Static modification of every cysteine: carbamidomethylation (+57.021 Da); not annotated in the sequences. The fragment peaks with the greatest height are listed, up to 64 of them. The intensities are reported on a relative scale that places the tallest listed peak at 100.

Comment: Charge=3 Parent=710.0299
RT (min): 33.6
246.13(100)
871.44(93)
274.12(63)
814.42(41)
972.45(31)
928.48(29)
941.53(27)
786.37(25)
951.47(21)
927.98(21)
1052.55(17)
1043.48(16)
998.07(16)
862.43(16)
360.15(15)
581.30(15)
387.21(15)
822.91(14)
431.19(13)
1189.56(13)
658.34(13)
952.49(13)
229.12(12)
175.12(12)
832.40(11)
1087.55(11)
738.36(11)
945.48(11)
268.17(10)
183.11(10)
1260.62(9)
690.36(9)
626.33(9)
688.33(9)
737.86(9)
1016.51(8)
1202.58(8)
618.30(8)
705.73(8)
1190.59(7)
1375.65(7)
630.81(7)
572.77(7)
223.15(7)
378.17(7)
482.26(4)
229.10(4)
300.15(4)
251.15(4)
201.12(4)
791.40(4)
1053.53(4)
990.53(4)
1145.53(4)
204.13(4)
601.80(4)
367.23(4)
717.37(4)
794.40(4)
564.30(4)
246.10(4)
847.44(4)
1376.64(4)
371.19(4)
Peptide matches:
#1 CILPGLVDAHTHPVWAGER (almost certain)
Mods: only the fixed ones
Chemical formula: C95H146N28O26S
Monoisotopic mass: 2127.0684 Da
Mass error: -0.2 ppm
Share of listed intensity explained: 58%
Cleavages seen: 12 of 18
From protein: Probable imidazolonepropionase (AMDHD1, Q96NU7)
Organism: Homo sapiens
Observed mass: 2127.068 Da
Order not shown by the fragments: C1-I2, A9-T11, W15-E18
Assigned peaks: 175.12 y(1) | 618.30 y(5) | 717.37 y(6) | 814.42 y(7) | 951.47 y(8) | 1260.62 y(11) | 630.81 y(11)(2+) | 1375.65 y(12) | 688.33 y(12)(2+) | 737.86 y(13)(2+) | 794.40 y(14)(2+) | 822.91 y(15)(2+) | 871.44 y(16)(2+) | 581.30 y(16)(3+) | 927.98 y(17)(2+) | 274.12 b(2) | 387.21 b(3) | 862.43 y(16)-H2O(2+) | 246.13 a(2) | 268.17 internal-LPG | 367.23 internal-PGLV | 482.26 internal-PGLVD | 738.36 y(13)(2+) isotope | 928.48 y(17)(2+) isotope

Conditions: The sample was taken from Homo sapiens. Experimental condition: run type: fraction series; strain: Hep3B; material: cells; health: hepatocellular carcinoma; method: Q Exactive, data-dependent LC-MS/MS; fraction: fraction 13. The fragmentation method was HCD.